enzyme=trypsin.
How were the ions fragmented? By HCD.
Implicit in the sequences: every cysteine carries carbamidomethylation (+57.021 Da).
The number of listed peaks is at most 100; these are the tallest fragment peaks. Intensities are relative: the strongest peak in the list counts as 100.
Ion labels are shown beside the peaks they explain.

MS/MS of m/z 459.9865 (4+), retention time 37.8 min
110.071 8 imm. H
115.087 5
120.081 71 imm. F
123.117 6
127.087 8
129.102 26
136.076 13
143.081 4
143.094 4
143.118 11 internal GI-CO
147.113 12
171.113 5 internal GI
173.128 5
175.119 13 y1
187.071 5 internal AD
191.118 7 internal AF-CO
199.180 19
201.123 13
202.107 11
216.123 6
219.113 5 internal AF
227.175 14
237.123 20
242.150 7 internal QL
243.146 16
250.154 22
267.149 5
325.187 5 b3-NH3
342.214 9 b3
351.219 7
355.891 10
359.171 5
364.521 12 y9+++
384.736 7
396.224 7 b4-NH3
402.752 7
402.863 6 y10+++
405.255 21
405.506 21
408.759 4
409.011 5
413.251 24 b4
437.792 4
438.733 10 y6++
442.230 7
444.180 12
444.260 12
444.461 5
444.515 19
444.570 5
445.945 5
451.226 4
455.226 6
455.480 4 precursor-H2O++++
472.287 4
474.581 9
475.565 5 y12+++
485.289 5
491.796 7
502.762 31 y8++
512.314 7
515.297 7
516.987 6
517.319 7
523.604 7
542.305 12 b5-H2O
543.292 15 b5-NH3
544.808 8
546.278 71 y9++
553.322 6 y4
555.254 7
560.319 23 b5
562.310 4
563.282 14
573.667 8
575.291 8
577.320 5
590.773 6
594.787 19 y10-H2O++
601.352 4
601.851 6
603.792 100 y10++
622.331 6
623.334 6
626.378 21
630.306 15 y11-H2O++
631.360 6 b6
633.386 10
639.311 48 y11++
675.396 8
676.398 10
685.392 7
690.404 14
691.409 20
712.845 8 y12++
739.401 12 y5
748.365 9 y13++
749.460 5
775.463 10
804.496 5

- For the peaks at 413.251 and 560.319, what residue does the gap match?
  gap=147.068; residue=phenylalanine (F); residue mass=147.068

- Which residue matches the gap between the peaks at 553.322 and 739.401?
  Delta = 186.079; match: tryptophan (W) (residue mass 186.079).

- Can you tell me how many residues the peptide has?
  16 residues long.

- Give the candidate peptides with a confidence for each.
  (carb)-KGIAFADSGAHWQLHR - 99%

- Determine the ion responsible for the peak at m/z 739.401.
  Identity of m/z 739.401: y5 - the last 5 residues (WQLHR), charge 1+.

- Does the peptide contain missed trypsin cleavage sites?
  Yes; the enzyme missed 1, after K1.